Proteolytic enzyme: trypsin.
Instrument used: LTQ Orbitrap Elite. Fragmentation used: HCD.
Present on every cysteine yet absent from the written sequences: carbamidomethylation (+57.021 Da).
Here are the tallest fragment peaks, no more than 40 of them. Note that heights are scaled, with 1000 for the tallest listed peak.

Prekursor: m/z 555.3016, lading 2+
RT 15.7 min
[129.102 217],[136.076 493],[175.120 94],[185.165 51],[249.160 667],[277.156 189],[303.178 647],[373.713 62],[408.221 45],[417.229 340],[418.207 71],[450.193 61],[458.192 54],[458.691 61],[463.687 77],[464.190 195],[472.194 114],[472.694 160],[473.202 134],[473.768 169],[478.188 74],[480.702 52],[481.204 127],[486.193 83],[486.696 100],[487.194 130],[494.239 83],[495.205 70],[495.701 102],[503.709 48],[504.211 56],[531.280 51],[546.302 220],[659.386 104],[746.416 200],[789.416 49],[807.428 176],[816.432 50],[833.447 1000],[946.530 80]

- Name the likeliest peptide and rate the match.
  YLSSLKDQR 99%

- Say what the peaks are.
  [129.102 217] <unassigned>,[136.076 493] <imm(Y)>,[175.120 94] <y1>,[185.165 51] <unassigned>,[249.160 667] <a2>,[277.156 189] <b2>,[303.178 647] <y2>,[373.713 62] <y6++>,[408.221 45] <y7-H2O++>,[417.229 340] <y7++>,[418.207 71] <y3>,[450.193 61] <unassigned>,[458.192 54] <unassigned>,[458.691 61] <unassigned>,[463.687 77] <unassigned>,[464.190 195] <unassigned>,[472.194 114] <unassigned>,[472.694 160] <unassigned>,[473.202 134] <unassigned>,[473.768 169] <y8++>,[478.188 74] <unassigned>,[480.702 52] <unassigned>,[481.204 127] <unassigned>,[486.193 83] <unassigned>,[486.696 100] <unassigned>,[487.194 130] <unassigned>,[494.239 83] <unassigned>,[495.205 70] <unassigned>,[495.701 102] <unassigned>,[503.709 48] <unassigned>,[504.211 56] <unassigned>,[531.280 51] <unassigned>,[546.302 220] <y4>,[659.386 104] <y5>,[746.416 200] <y6>,[789.416 49] <b7-H2O>,[807.428 176] <b7>,[816.432 50] <unassigned>,[833.447 1000] <y7>,[946.530 80] <y8>

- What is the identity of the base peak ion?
  Identity of m/z 833.447: y7 - the last 7 residues (SSLKDQR), charge 1+.

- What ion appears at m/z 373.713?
  Assignment for m/z 373.713: y6++, i.e. the last 6 residues (SLKDQR), charge 2+.